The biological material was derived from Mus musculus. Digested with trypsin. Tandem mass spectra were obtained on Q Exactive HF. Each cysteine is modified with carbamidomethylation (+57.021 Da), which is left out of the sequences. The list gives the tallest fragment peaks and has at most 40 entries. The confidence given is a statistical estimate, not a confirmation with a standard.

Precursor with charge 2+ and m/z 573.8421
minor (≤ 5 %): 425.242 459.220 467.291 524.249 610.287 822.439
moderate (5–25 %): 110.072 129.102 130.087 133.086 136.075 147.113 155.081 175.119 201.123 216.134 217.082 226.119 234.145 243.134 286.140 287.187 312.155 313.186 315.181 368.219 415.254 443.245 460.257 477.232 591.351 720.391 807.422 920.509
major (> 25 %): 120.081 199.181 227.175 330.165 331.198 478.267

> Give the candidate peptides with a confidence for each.
LLLSEIFPSK (0.99)

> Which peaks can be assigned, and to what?
imm(F) = 120.081, y1-H2O = 129.102, y1-NH3 = 130.087, y1 = 147.113, a2 = 199.181, int. LS = 201.123, y2-H2O = 216.134, int. SE = 217.082, b2 = 227.175, y2 = 234.145, int. EI = 243.134, int. LSE-H2O = 312.155, y3-H2O = 313.186, int. LSE = 330.165, y3 = 331.198, y4-H2O = 460.257, int. SEIF = 477.232, y4 = 478.267, y5 = 591.351, y6 = 720.391, y7 = 807.422, y8 = 920.509

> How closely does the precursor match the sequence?
Using the theoretical m/z of 573.8421, one obtains an error of 0.0 ppm.

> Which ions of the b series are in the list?
b2.

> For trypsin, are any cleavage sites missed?
None.